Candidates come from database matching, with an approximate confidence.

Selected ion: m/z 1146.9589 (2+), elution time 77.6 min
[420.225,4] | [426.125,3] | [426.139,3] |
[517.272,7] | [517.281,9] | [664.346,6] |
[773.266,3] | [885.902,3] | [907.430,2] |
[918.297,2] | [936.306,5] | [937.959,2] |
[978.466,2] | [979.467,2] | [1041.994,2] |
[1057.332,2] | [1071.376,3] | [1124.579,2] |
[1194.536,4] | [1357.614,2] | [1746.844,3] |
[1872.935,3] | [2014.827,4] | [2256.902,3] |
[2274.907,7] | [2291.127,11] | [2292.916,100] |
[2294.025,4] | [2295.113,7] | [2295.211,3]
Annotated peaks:
420.225: y3 +WSK
517.281: y4 +P
664.346: y5 +F
907.430: y7 +DQ
978.466: y8 +A
1194.536: y10 +TD
1357.614: y11 +Y
2014.827: y16
426.139: b3 +YDM[Oxidation]
936.306: b7
918.297: b7-H2O
2292.916: precursor
979.467: y8 iso1
Candidate: YDM[Oxidation]MTDYYTDADQFPWSK
Confidence in the match: leaning
Other contenders: YDMM[Oxidation]TDYYTDADQFPWSK (doubtful)
The doubt is over which residue is modified.
Observed mass: 2291.903 Da

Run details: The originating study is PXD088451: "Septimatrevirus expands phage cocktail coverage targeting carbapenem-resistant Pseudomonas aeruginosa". Digestion was done with trypsin. Data acquired on timsTOF HT.